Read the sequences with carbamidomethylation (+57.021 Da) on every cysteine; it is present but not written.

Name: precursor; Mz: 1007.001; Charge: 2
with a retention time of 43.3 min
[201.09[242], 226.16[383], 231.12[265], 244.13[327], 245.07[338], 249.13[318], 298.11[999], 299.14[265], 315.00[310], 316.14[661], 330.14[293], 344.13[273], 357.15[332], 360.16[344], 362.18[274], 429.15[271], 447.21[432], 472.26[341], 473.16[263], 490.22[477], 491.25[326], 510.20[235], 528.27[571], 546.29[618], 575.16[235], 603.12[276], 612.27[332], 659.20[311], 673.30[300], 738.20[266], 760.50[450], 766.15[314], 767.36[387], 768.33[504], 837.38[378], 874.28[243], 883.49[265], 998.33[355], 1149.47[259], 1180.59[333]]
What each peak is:
m/z 298.11: b3-H2O
m/z 316.14: b3
m/z 429.15: b4-H2O
m/z 447.21: b4
m/z 528.27: b5-H2O
m/z 546.29: b5
m/z 612.27: y11(2+)
m/z 659.20: b6-H2O
m/z 768.33: y7
m/z 883.49: y8
Candidate: TTLMVMLPQDDQSGALHR [strong]
Modified residues: none
Chemical formula: C84H141N25O28S2
Matched intensity: 35%
Observed mass: 2011.987 Da

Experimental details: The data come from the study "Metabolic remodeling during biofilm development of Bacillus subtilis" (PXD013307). Sample origin: Bacillus subtilis subsp. subtilis NCIB 3610 = ATCC 6051 = DSM 10. Experimental condition: strain: NCIB 3610; material: pellicle biofilm cells; time: 28 h. Protein digestion was performed with trypsin. Ions fragmented via HCD. Expect fragment mass errors of up to 0.5 m/z.